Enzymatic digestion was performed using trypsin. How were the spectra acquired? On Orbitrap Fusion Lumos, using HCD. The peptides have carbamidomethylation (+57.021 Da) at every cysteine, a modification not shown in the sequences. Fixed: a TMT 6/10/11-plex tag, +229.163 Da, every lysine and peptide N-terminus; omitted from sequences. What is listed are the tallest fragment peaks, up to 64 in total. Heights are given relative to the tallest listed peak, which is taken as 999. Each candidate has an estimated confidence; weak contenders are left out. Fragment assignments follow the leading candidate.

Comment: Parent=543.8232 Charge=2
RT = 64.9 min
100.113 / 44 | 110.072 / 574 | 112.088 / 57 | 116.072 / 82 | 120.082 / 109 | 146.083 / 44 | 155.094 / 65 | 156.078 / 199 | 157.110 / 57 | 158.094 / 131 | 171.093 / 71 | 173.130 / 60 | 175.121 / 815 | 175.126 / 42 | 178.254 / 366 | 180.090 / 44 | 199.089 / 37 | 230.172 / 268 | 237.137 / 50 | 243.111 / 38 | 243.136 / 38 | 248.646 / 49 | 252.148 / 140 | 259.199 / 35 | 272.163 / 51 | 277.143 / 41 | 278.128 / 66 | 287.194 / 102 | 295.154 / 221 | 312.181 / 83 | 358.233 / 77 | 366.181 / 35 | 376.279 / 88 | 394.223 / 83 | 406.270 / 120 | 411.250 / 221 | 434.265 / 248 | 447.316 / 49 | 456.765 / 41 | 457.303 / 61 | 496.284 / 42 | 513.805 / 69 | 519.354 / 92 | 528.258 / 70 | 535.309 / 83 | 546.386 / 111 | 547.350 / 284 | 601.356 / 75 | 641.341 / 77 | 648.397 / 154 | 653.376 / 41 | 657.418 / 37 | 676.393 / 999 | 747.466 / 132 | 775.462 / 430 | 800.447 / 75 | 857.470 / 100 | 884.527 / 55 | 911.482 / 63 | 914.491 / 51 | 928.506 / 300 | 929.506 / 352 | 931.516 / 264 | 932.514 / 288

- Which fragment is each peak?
  175.121 = y1 +R, 312.181 = y2 +H, 411.250 = y3 +V, 653.376 = y5 +IE, 800.447 = y6 +F, 287.194 = b1 +G, 434.265 = b2 +F, 547.350 = b3 +I, 676.393 = b4 +E, 775.462 = b5 +V, 456.765 = b6++ +H, 157.110 = y1-H2O, 158.094 = y1-NH3, 295.154 = y2-NH3, 394.223 = y3-NH3, 259.199 = a1, 406.270 = a2, 519.354 = a3, 648.397 = a4, 747.466 = a5, 535.309 = p-NH3++, 237.137 = int VH, 243.136 = int IE, 366.181 = int EVH, 110.072 = imm. H, 112.088 = imm. R-NH3, 120.082 = imm. F, 230.172 = intact tag

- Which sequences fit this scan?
  GFIEVHR
Conf.: very high

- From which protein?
  Transcriptional regulator, MarR family (Dhaf_0508, B8FU26), residues 89 to 95.